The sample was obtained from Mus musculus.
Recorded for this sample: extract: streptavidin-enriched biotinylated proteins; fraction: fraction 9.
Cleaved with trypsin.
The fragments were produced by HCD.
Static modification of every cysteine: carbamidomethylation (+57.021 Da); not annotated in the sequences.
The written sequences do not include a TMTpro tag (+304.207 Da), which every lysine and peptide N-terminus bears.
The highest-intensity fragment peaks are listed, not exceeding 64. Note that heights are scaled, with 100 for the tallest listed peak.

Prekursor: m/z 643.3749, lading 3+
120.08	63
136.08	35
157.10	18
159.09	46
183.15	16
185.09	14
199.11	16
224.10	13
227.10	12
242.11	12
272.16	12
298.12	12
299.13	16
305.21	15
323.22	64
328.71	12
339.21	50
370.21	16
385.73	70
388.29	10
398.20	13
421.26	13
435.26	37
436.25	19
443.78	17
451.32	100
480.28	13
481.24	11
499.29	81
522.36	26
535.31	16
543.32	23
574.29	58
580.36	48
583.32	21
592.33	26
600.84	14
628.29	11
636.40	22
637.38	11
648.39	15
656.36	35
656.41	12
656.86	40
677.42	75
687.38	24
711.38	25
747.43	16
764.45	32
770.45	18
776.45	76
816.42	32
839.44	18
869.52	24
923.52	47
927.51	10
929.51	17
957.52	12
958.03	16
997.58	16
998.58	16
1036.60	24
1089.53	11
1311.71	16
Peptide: ETLQFLQQNAK - secure, 99%
Calculated mass: 1927.1024 Da | Mass error: +0.2 ppm | Share of listed intensity explained: 27% | Backbone bonds with an ion: 9 of 10 | Protein match: Gamma-tubulin complex component 2 (Tubgcp2, Q921G8) | Residues: 93-103 | Measured neutral mass: 1927.103 Da | Order taken from the database: E1-T2
Fragment ions:
120.08	63 = imm. F
136.08	35 = unknown
157.10	18 = unknown
159.09	46 = unknown
183.15	16 = unknown
185.09	14 = unknown
199.11	16 = unknown
224.10	13 = unknown
227.10	12 = unknown
242.11	12 = unknown
272.16	12 = unknown
298.12	12 = unknown
299.13	16 = unknown
305.21	15 = whole tag
323.22	64 = unknown
328.71	12 = unknown
339.21	50 = unknown
370.21	16 = int LQQ
385.73	70 = unknown
388.29	10 = unknown
398.20	13 = unknown
421.26	13 = unknown
435.26	37 = unknown
436.25	19 = unknown
443.78	17 = unknown
451.32	100 = y1
480.28	13 = unknown
481.24	11 = unknown
499.29	81 = unknown
522.36	26 = y2
535.31	16 = b2
543.32	23 = unknown
574.29	58 = unknown
580.36	48 = unknown
583.32	21 = unknown
592.33	26 = unknown
600.84	14 = unknown
628.29	11 = unknown
636.40	22 = y3
637.38	11 = unknown
648.39	15 = b3
656.36	35 = unknown
656.41	12 = unknown
656.86	40 = unknown
677.42	75 = unknown
687.38	24 = unknown
711.38	25 = unknown
747.43	16 = y4-NH3
764.45	32 = y4
770.45	18 = unknown
776.45	76 = b4
816.42	32 = unknown
839.44	18 = unknown
869.52	24 = unknown
923.52	47 = b5
927.51	10 = unknown
929.51	17 = unknown
957.52	12 = unknown
958.03	16 = unknown
997.58	16 = unknown
998.58	16 = unknown
1036.60	24 = b6
1089.53	11 = unknown
1311.71	16 = unknown